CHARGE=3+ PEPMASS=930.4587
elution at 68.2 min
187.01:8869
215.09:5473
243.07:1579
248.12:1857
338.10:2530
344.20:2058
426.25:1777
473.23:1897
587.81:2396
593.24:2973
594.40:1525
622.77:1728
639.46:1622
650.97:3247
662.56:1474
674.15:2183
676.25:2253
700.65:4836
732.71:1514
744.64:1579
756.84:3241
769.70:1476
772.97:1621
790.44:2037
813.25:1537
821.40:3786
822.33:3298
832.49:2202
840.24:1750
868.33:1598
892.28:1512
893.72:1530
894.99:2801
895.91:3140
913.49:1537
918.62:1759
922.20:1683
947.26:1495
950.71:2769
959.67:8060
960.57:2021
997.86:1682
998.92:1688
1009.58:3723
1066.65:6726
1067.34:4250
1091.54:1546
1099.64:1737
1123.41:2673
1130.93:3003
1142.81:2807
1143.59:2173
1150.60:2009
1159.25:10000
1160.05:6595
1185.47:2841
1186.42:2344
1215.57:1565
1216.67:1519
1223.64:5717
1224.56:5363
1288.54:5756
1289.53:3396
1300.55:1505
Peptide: TLEEGQDVEFEIVDGARGPQASNVTK - 99%
Mods: none
Monoisotopic mass: 2788.3515 Da
Backbone bonds with an ion: 13 of 25
Protein: Cold shock protein CspA (cspA, D6GPI2)
Position in protein: 40-65
Measured neutral mass: 2788.354 Da
Order taken from the database: T1-L2, D7-V8, G15-V24, T25-K26
Assigned peaks: a2+ (187.01); b2+ (215.09); y2+ (248.12); b3+ (344.20); b4+ (473.23); y13++ (650.97); y14++ (700.65); y15++ (756.84); y16++ (821.40); y17++ (894.99); y18-H2O++ (950.71); y18++ (959.67); y20++ (1066.65); y21++ (1130.93); y22++ (1159.25); y12+ (1185.47); y12+ isotope (1186.42); y23++ (1223.64); y24++ (1288.54); y13+ (1300.55)

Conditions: The sample material stems from Filifactor alocis. Recorded for this sample: material: cells; medium: fastidious anaerobe agar; time: 3 days; extract: tryptic digest (PreOmics iST). Protein digestion was performed with trypsin. Instrument: Orbitrap Fusion, HCD. Fragment tolerance: 0.5 m/z.